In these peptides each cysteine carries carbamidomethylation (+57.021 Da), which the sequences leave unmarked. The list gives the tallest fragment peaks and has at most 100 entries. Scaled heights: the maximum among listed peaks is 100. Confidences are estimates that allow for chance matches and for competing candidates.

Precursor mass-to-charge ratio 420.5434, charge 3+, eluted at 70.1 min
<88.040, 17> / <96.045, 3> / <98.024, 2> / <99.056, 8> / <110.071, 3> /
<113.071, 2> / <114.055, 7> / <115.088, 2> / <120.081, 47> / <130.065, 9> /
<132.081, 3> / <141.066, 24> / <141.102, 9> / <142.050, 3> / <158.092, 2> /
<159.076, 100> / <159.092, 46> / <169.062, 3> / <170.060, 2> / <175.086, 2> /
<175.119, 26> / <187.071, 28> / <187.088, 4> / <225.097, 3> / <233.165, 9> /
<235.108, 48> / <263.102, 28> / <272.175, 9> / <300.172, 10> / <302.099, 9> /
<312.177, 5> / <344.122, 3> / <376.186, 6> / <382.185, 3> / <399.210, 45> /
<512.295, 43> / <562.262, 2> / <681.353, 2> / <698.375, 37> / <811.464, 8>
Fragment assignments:
88.040	a1+
110.071	immonium H
120.081	immonium F
158.092	y1-NH3+
159.076	a2+
159.092	immonium W
169.062	b2-H2O+
175.119	y1+
187.071	b2+
225.097	int(SH)
235.108	int(DF-CO)
263.102	int(DF)
272.175	int(LW-CO)
300.172	int(LW)
302.099	b3+
312.177	y2+
376.186	int(DFL)
382.185	y3-NH3+
399.210	y3+
512.295	y4+
562.262	int(DFLW)
681.353	y5-NH3+
698.375	y5+
811.464	y6+
Peptide matches: {"DADFLWISHR": "99%"}
Chemical formula: C58H82N16O16; Calculated monoisotopic mass: 1258.6095 Da; Error: -0.9 ppm; Intensity explained: 85%; Bond coverage: 8 of 9; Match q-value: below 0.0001; Measured neutral mass: 1258.608 Da; Stretches of unproven order: D1-A2

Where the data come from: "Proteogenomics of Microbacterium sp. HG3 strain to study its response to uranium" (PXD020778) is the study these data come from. The sample under study is from Microbacterium sp. Recorded for this sample: strain: HG3. Protein cleavage by trypsin. Source instrument: Q Exactive HF.